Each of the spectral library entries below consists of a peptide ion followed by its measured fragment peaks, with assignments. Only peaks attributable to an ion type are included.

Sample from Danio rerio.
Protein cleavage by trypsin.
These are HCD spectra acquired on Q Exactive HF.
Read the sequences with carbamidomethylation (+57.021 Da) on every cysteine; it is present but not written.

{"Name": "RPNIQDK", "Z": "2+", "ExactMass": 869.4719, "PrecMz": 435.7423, "moz": [112.087,129.103,130.087,147.113,200.140,228.135,242.150,244.094,244.130,245.114,254.162,262.140,351.177,368.206,372.188,373.171,390.199,426.743,427.231,453.294,464.264,481.290,581.353,592.322,600.300,609.348,617.329,707.347,714.381,724.376], "I": [8,98,58,69,4,3,5,4,10,5,21,54,4,32,10,13,8,17,39,39,5,46,22,7,4,67,5,21,20,100], "assignment": ["immonium R-NH3","y1-H2O","y1-NH3","y1","internal NI-CO","internal NI","internal IQ","internal QD","y2-H2O","y2-NH3","b2","y2","b3-NH3","b3","y3-H2O","y3-NH3","y3","parent-H2O 2+","parent-NH3 2+","a4","b4-NH3","b4","a5","b5-NH3","y5-NH3","b5","y5","b6-NH3","y6","b6"]}
P(correct): 99%